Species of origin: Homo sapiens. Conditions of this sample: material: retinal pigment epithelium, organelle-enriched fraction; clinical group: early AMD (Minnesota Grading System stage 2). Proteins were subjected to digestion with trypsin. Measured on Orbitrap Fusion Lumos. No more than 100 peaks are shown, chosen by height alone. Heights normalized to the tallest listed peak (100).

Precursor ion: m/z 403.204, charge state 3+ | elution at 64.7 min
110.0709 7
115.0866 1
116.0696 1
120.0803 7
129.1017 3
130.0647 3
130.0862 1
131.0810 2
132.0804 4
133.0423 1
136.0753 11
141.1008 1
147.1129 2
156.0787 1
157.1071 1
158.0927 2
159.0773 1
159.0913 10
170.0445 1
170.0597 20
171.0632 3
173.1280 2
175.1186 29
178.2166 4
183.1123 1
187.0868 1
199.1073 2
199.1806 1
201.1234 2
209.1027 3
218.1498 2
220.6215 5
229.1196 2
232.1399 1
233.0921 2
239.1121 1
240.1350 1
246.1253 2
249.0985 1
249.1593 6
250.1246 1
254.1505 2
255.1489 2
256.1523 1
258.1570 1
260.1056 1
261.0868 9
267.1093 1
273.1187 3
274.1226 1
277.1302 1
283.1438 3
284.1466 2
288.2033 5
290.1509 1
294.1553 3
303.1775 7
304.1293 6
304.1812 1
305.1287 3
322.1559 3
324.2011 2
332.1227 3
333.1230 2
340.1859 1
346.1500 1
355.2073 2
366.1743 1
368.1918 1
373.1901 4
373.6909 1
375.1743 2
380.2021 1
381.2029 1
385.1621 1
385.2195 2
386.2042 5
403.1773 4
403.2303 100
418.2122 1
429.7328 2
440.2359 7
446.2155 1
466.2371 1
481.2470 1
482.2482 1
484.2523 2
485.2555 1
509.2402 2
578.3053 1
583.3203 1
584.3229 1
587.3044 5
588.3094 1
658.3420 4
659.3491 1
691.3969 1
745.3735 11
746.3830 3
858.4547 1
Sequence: WYLSAFHAGR
Posterior probability: 99%
Mods: none
Formula: C58H78N16O13
Calculated monoisotopic mass: 1206.5934 Da
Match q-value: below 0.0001
Organism: Homo sapiens
Residues the ladder does not order: W1-Y2
Fragment assignments:
imm. H 110.0709
imm. F 120.0803
internal SA-CO 131.0810
imm. Y 136.0753
y1-H2O 157.1071
y1-NH3 158.0927
internal SA 159.0773
imm. W 159.0913
internal LS-CO 173.1280
y1 175.1186
internal LS-H2O 183.1123
internal LS 201.1234
internal HA 209.1027
y4^2 220.6215
y2 232.1399
y5^2 294.1553
y3 303.1775
y3 M+1 304.1812
a2 322.1559
y7^2 373.1901
y7^2 M+1 373.6909
y8^2 429.7328
y4 440.2359
y5 587.3044
y5 M+1 588.3094
y6 658.3420
y6 M+1 659.3491
y7 745.3735
y7 M+1 746.3830
y8 858.4547